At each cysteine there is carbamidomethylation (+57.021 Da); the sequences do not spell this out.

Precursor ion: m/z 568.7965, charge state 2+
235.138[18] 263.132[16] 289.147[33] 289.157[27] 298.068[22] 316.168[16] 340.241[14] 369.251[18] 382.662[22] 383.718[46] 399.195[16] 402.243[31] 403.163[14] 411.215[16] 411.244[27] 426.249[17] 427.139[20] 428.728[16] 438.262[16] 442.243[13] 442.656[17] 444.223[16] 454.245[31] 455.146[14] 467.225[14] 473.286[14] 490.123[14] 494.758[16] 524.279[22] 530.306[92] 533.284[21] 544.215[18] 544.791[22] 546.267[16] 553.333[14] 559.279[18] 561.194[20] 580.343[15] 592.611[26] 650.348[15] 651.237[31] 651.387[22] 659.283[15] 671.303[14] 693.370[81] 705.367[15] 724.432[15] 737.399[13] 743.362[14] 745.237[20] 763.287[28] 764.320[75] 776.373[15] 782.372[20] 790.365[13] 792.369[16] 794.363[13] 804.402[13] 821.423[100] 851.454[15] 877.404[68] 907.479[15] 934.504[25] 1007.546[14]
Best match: MALQYQINR (toss-up) or MALQYQLNR (toss-up)
Ions assigned, taking the likeliest candidate:
289.157 → y2 +NR
402.243 → y3 +I
530.306 → y4 +Q
693.370 → y5 +Y
821.423 → y6 +Q
411.215 → y6++
934.504 → y7 +L
316.168 → b3 +MAL
444.223 → b4 +Q
804.402 → y6-NH3
494.758 → y8-NH3++

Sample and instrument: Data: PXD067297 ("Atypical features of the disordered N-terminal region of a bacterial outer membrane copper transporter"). Organism of origin: Caulobacter vibrioides NA1000. Recorded for this sample: strain: NA1000; medium: PYE. Proteins were proteolysed with trypsin. MS instrument: timsTOF Pro.